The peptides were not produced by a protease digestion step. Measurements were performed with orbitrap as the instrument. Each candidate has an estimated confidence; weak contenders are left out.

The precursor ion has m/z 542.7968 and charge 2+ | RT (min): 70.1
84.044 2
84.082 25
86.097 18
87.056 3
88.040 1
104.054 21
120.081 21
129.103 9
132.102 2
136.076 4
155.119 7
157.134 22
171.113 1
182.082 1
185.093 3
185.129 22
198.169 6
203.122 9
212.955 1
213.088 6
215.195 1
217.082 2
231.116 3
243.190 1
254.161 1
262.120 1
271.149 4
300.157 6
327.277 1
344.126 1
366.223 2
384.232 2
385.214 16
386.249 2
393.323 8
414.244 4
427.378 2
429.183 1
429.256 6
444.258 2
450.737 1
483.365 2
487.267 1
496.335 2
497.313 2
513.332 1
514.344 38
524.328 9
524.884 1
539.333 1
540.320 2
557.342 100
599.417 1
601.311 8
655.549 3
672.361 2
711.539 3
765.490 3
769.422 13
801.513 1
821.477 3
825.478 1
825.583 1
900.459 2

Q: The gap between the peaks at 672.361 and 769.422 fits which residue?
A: Observed 97.061, residue mass 97.053, matched to proline (P).

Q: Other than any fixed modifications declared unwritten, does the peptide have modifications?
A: No, nothing to report.

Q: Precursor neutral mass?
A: Subtract 1.00728 from the m/z and multiply the result by 2: 1083.579 Da.

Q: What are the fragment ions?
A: {"y1 +I": 132.102, "y5": 557.342, "y6 +D": 672.361, "y7 +P": 769.422, "y7++": 385.214, "y8 +M": 900.459, "y8++": 450.737, "b2 +AL": 185.129, "y5-H2O": 539.333, "y5-NH3": 540.320, "a2": 157.134, "internal PD-CO": 185.093, "internal PD": 213.088, "internal PR": 254.161, "internal MPD": 344.126, "Imm-L/I": 86.097, "Imm-D": 88.040, "Imm-M": 104.054}

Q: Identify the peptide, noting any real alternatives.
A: ALMPDPRATI (prob. 99%)

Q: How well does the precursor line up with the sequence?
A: The calculated m/z equals 542.7946; accordingly, the error equals +4.0 ppm.

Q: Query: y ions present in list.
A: y1, y5, y6, y7 and y8.

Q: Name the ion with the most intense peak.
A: For m/z 557.342, the assignment is y5: the last 5 residues (PRATI), charge 1+.